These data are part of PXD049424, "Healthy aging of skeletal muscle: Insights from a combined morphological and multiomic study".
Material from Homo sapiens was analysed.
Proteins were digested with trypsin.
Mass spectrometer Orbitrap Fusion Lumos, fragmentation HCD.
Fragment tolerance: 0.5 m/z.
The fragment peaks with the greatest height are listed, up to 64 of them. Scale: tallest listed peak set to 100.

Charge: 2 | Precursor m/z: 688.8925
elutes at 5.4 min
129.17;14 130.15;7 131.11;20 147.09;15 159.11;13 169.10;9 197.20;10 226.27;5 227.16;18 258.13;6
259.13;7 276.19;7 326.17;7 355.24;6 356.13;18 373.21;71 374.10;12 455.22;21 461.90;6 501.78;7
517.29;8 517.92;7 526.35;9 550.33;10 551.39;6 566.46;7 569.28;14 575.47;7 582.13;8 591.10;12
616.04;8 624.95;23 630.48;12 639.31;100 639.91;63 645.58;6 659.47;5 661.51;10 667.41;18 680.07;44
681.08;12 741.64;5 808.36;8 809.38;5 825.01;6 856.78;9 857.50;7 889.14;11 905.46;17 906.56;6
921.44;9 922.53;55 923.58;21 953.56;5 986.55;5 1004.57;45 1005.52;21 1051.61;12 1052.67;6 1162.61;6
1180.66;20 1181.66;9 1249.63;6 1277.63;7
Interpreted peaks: {"y1-H2O+": 129.17, "y1+": 147.09, "a2+": 169.10, "b2+": 197.20, "y2-H2O+": 258.13, "y2-NH3+": 259.13, "y2+": 276.19, "b3+": 326.17, "y3-H2O+": 355.24, "y3-NH3+": 356.13, "y3+": 373.21, "y3+ iso1": 374.10, "b4+": 455.22, "y8++": 461.90, "y9-H2O++": 517.29, "y9++": 526.35, "y5+": 569.28, "y10++": 591.10, "b11++": 616.04, "y11-H2O++": 630.48, "y11++": 639.31, "precursor-H2O++": 680.07, "b7+": 808.36, "b7+ iso1": 809.38, "b8+": 905.46, "b8+ iso1": 906.56, "y8+": 922.53, "y8+ iso1": 923.58, "b9-H2O+": 986.55, "b9+": 1004.57, "b9+ iso1": 1005.52, "y9+": 1051.61, "y9+ iso1": 1052.67, "y10-H2O+": 1162.61, "y10+": 1180.66, "y10+ iso1": 1181.66, "y11+": 1277.63}
Candidate sequences:
* VPEEPKKPVPEK: 0.99
Modified residues: none; Formula: C63H105N15O19; Monoisotopic mass: 1375.7711 Da; Mass error: -0.5 ppm; Share of listed intensity explained: 68%; Backbone bonds with an ion: 9 of 11; From protein: Titin (TTN, Q8WZ42); Protein positions: 10535-10546